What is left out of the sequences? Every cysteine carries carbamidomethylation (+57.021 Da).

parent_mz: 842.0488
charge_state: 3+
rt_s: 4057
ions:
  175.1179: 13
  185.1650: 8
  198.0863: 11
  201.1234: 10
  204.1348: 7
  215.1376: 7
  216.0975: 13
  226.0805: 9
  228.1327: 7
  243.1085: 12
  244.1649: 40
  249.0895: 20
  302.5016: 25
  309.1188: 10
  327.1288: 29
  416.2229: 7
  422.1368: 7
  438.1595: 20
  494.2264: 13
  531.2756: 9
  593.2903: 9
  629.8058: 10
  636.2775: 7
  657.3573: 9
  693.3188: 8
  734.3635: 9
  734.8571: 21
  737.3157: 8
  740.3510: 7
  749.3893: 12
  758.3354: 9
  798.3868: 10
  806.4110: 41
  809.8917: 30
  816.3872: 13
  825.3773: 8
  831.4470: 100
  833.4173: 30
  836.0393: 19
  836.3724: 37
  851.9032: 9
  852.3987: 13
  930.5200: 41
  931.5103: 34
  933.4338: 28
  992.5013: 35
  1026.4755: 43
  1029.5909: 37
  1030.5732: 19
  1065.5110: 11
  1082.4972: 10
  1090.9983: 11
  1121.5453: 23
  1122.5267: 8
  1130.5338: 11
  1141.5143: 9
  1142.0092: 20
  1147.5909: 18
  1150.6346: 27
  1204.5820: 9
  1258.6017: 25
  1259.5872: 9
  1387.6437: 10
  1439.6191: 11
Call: QNTEGEYAMLEHESVGGVVESMK 99%
Molecular formula: C105H166N28O40S2
Monoisotopic mass: 2523.1258 Da
Mass error: -0.5 ppm
Explained intensity: 37%
Backbone bonds with an ion: 14 of 22
From protein: Isopropylmalate dehydrogenase-like domain-containing protein (100115918, A0A7M7G1W7)
Precursor neutral mass: 2523.125 Da
Peak identities: b2-NH3 226.0805, b2 243.1085, b3-NH3 327.1288, y4 494.2264, y5 593.2903, y12++ 629.8058, y7 749.3893, y8 806.4110, y15++ 816.3872, prec-H2O+++ 836.0393, prec-NH3+++ 836.3724, y16++ 851.9032, y16++ M+1 852.3987, y17++ 933.4338, y10 992.5013, y19++ 1026.4755, y20++ 1090.9983, y11 1121.5453, y21++ 1141.5143, y21++ M+1 1142.0092, y12 1258.6017, y13 1387.6437

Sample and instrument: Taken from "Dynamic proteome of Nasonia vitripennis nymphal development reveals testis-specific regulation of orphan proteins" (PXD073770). The sample was sourced from Nasonia vitripennis. The proteins underwent trypsin digestion. The instrument used was Q Exactive HF.